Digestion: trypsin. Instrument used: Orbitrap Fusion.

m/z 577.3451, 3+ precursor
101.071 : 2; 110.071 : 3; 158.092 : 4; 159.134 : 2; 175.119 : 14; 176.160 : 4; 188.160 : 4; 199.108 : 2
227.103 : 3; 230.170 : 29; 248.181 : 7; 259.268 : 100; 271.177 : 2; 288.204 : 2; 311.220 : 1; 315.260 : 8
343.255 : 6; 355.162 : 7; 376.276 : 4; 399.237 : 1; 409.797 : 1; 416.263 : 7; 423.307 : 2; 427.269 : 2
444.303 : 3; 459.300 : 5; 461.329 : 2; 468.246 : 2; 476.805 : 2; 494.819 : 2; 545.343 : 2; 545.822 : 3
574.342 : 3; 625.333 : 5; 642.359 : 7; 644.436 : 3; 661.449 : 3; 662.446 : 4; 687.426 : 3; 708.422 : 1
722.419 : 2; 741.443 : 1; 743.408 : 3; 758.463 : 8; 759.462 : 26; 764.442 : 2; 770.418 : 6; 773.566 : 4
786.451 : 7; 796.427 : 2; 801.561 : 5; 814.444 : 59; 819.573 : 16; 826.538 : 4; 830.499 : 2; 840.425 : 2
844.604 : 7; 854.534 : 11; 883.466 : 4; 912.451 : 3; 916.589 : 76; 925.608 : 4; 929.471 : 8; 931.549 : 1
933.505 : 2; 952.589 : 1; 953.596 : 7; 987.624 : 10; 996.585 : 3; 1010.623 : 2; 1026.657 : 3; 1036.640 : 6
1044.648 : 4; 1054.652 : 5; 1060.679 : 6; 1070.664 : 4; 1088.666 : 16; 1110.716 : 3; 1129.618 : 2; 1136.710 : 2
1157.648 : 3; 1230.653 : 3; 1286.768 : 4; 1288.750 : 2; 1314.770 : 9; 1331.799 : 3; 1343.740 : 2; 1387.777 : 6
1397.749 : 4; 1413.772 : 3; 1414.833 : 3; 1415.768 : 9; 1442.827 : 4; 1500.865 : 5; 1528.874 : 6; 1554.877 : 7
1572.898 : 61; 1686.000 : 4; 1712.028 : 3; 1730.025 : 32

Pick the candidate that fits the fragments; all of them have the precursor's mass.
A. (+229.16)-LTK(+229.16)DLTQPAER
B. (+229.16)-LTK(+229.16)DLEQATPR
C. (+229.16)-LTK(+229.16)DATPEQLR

Answer: C

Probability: 0.99
Fragment annotation:
101.071	imm(Q)
158.092	y1-NH3
175.119	y1
230.170	intact tag
271.177	y2-NH3
288.204	y2
315.260	a1
343.255	b1
355.162	internal PEQ
399.237	y3-NH3
416.263	y3
444.303	b2
468.246	internal PEQL
574.342	internal TK(+229.16)D
625.333	y5-NH3
642.359	y5
743.408	y6
773.566	a3
796.427	y7-H2O
801.561	b3
814.444	y7
912.451	y8-NH3
916.589	b4
929.471	y8
987.624	b5
1060.679	a6
1070.664	b6-H2O
1088.666	b6
1286.768	a8
1314.770	b8
1387.777	y10
1414.833	a9
1442.827	b9
1730.025	precursor